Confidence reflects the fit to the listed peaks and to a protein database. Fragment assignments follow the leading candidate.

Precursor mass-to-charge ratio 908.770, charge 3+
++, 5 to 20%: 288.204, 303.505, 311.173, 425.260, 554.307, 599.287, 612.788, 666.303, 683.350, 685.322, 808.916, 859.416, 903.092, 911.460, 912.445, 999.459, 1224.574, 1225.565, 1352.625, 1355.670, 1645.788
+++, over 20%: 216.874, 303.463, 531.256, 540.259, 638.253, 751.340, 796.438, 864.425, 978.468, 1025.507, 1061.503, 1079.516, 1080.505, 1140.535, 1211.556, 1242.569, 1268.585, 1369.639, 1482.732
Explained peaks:
288.204  y2 +IR
425.260  y3 +H
554.307  y4 +E
683.350  y5 +E
796.438  y6 +L
911.460  y7 +D
1025.507  y8 +N
1140.535  y9 +D
1211.556  y10 +A
1268.585  y11 +G
1369.639  y12 +T
685.322  y12 2+
1482.732  y13 +L
1645.788  y14 +Y
638.253  b6
751.340  b7 +I
864.425  b8 +I
978.468  b9 +N
1079.516  b10 +T
540.259  b10 2+
1242.569  b11 +Y
1355.670  b12 +L
1352.625  y12-NH3
1061.503  b10-H2O
531.256  b10-H2O 2+
1224.574  b11-H2O
1225.565  b11-NH3
612.788  b11-H2O 2+
903.092  precursor-NH3 3+
Likeliest peptide: HGENEAIINTYLTGADNDLEEHIR
Certainty: 0.99
Mods: none
Calculated mass: 2723.2787 Da
Bonds covered: 17 of 23
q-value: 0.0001
Neutral mass: 2723.288 Da
Order taken from the database: H1-A6, I23-R24

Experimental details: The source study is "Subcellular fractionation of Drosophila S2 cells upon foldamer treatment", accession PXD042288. Source organism: Drosophila melanogaster. Sample details: material: cultured cells; medium: Schneider's Drosophila medium; time: 48 h. enzyme=trypsin. For these measurements the instrument was Q Exactive HF and fragmentation was done by HCD.